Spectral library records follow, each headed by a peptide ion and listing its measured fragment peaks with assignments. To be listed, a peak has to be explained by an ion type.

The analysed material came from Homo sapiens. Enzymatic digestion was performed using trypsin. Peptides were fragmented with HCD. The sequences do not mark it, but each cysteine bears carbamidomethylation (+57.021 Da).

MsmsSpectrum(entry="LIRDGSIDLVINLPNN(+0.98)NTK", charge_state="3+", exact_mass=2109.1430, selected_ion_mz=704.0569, peaks=[(129.102,5,"y1-H2O"),(130.086,4,"y1-NH3"),(147.113,8,"y1"),(183.113,6,"int. SI-H2O"),(185.165,8,"int. LV-CO"),(199.180,6,"a2"),(200.139,11,"int. IN-CO"),(201.124,7,"int. SI"),(212.103,5,"int. PN"),(213.160,5,"int. LV"),(227.176,3,"b2"),(228.134,27,"int. IN"),(229.118,7,"int. ID"),(248.161,6,"y2"),(327.130,3,"int. PNN(+0.98)"),(327.202,4,"int. VIN"),(341.218,5,"int. INL"),(344.667,12,"y6++"),(362.203,23,"y3"),(401.208,3,"y7++"),(435.738,24,"b8++"),(441.171,7,"int. PNN(+0.98)N"),(459.220,2,"y4-H2O"),(477.231,20,"y4"),(483.275,4,"b9-H2O++"),(492.280,16,"b9++"),(541.814,10,"b10++"),(542.220,2,"int. PNN(+0.98)NT"),(574.247,3,"y5-NH3"),(591.273,10,"y5"),(642.358,5,"b6"),(670.315,11,"y6-H2O"),(671.304,11,"y6-NH3"),(688.326,100,"y6"),(711.920,7,"b13++"),(755.441,3,"b7"),(801.410,12,"y7"),(852.456,3,"b8-H2O"),(870.468,58,"b8"),(898.428,6,"y8-NH3"),(915.453,22,"y8"),(983.552,40,"b9"),(1011.514,5,"y9-NH3"),(1028.538,11,"y9"),(1054.626,8,"a10"),(1082.620,33,"b10"),(1195.709,3,"b11"),(1309.746,4,"b12")])
Probability correct: 90%
Other possibilities: LIRDGSIDLVINLPNNN(+0.98)TK 5%

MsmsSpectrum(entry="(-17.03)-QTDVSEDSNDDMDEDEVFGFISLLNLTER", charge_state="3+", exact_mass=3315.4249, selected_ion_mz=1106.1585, peaks=[(120.082,25,"imm. F"),(169.099,3,"int. VS-H2O"),(175.121,13,"y1"),(187.110,12,"int. VS"),(195.078,9,"b2-H2O"),(201.125,3,"int. IS"),(205.099,5,"int. FG"),(213.089,3,"b2"),(217.083,6,"int. TD"),(245.079,11,"int. ED"),(304.165,18,"y2"),(310.106,6,"b3-H2O"),(328.117,19,"b3"),(332.112,8,"int. SED"),(344.148,3,"int. DEV"),(352.168,6,"int. FGF"),(360.108,4,"int. DED"),(387.206,5,"y3-H2O"),(399.191,78,"a4"),(405.213,30,"y3"),(419.145,5,"int. SEDS"),(427.186,65,"b4"),(432.140,3,"int. DSND"),(489.151,4,"int. DEDE"),(491.152,3,"int. DMDE"),(496.209,19,"b5-H2O"),(500.290,3,"y4-H2O"),(514.220,29,"b5"),(518.299,16,"y4"),(615.319,5,"y5-NH3"),(625.253,7,"b6-H2O"),(632.342,66,"y5"),(728.397,3,"y6-NH3"),(745.427,61,"y6"),(845.321,6,"b8"),(858.512,33,"y7"),(927.535,4,"y8-H2O"),(928.526,5,"y8-NH3"),(945.545,100,"y8"),(1058.630,42,"y9"),(1172.406,3,"b11-NH3"),(1205.701,15,"y10"),(1245.701,3,"y11-NH3"),(1262.723,45,"y11"),(1409.794,37,"y12"),(1508.862,5,"y13")])
Probability correct: 99%

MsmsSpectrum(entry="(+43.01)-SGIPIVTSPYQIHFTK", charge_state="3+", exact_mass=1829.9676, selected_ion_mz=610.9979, peaks=[(110.072,5,"imm. H"),(120.082,19,"imm. F"),(129.102,6,"y1-H2O"),(136.076,20,"imm. Y"),(143.119,30,"int. GI-CO"),(147.113,13,"y1"),(170.057,28,"b2-H2O"),(171.113,4,"int. GI"),(173.129,3,"int. VT-CO"),(183.150,100,"int. IP-CO"),(185.165,4,"int. IV-CO"),(188.068,5,"b2"),(201.125,4,"int. VT"),(211.145,90,"int. IP"),(213.160,4,"int. IV"),(230.150,15,"y2-H2O"),(248.160,4,"y2"),(273.156,56,"a3"),(285.135,3,"int. HF"),(301.153,26,"b3"),(310.215,28,"int. PIV"),(395.229,7,"y3"),(411.260,12,"int. PIVT"),(498.294,5,"int. PIVTS"),(510.950,11,"y13+++"),(517.279,17,"y8++"),(532.287,23,"y4"),(560.794,6,"y9++"),(645.375,6,"y5"),(660.848,12,"y11++"),(661.352,13,"y11++ iso1"),(765.922,26,"y13++"),(773.428,6,"y6"),(1033.550,61,"y8"),(1120.583,30,"y9"),(1221.631,45,"y10"),(1320.701,46,"y11")])
Probability correct: 99%